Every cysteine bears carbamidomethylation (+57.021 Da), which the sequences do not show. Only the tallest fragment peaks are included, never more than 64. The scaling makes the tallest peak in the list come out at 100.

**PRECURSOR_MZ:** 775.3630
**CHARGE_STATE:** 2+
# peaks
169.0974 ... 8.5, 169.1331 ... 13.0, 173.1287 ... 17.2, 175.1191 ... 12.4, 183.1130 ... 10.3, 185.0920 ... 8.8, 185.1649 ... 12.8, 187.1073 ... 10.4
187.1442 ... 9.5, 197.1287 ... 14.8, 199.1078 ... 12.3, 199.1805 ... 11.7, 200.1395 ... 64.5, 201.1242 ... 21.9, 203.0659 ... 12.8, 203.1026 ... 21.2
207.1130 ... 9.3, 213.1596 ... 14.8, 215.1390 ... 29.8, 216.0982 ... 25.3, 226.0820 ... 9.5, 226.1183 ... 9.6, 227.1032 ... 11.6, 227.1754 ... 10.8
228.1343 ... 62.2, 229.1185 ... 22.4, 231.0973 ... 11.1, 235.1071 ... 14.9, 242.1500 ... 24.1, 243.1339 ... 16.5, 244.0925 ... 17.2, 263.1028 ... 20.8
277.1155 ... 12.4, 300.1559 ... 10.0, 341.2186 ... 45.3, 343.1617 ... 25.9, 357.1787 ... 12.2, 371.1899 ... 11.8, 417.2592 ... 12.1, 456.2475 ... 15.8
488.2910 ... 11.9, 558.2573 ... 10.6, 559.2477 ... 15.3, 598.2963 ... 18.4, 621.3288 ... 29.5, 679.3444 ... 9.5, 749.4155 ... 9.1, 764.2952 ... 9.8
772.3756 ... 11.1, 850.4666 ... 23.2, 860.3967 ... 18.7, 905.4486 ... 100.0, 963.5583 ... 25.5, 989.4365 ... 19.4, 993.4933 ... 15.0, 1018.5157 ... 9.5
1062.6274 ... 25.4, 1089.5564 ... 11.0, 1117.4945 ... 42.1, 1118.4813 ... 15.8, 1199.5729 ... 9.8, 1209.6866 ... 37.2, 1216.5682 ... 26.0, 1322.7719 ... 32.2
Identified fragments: b5 at 598.2963 | b7 at 860.3967 | b8 at 989.4365 | b9 at 1117.4945 | b9^2 at 559.2477 | b10 at 1216.5682 | y2-H2O at 203.0659
Candidate sequences:
* FVDHVFDEQVIDS: 70%
* something else: 30%
Neutral mass: 1548.711 Da

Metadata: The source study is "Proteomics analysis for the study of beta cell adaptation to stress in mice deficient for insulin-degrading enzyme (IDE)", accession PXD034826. Taxon: Mus musculus. Conditions of this sample: strain: NOD; material: pancreatic islets. The digest was prepared with trypsin. MS used: timsTOF. Where isotope peaks gave a fragment's charge, it was converted to its singly charged m/z.